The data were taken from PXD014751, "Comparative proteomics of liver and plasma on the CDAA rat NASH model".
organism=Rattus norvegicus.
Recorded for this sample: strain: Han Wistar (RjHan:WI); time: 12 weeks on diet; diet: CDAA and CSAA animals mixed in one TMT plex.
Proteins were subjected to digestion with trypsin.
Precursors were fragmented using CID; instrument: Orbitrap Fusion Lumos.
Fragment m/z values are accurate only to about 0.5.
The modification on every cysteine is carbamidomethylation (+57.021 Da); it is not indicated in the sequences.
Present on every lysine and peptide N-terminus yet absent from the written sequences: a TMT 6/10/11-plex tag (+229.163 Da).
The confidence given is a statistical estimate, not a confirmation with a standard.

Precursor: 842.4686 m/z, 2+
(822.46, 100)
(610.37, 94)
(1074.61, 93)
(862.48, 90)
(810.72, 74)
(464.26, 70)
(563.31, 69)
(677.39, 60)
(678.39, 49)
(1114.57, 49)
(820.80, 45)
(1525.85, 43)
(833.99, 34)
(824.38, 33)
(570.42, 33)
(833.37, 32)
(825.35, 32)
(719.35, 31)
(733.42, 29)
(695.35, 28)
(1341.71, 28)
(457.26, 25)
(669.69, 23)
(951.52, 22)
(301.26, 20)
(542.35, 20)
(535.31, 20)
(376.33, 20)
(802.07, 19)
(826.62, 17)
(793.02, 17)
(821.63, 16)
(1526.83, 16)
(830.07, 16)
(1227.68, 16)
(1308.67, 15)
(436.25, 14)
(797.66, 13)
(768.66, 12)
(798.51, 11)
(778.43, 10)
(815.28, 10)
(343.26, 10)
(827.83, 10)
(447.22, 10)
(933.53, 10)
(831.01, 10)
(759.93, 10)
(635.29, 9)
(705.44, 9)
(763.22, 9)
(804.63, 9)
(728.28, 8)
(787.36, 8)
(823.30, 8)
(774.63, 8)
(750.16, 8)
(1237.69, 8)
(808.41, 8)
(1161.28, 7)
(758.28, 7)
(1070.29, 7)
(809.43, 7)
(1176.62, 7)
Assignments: 376.33 (y1 +K); 447.22 (y2 +A); 610.37 (y3 +Y); 822.46 (y5 +PD); 951.52 (y6 +E); 1114.57 (y7 +Y); 1227.68 (y8 +I); 1341.71 (y9 +N); 343.26 (b1 +L); 457.26 (b2 +N); 570.42 (b3 +I); 733.42 (b4 +Y); 862.48 (b5 +E); 1074.61 (b7 +PD); 1237.69 (b8 +Y); 1308.67 (b9 +A); 933.53 (y6-18); 542.35 (a3); 705.44 (a4); 833.37 (precursor-18^2+); 823.30 (y5 13C)
Proposed peptides:
1. LNIYEPDYAK (very strong, 99%)
Modifications: only the fixed ones; Calculated mass: 1682.9285 Da; Cleavage: one end was not made by the enzyme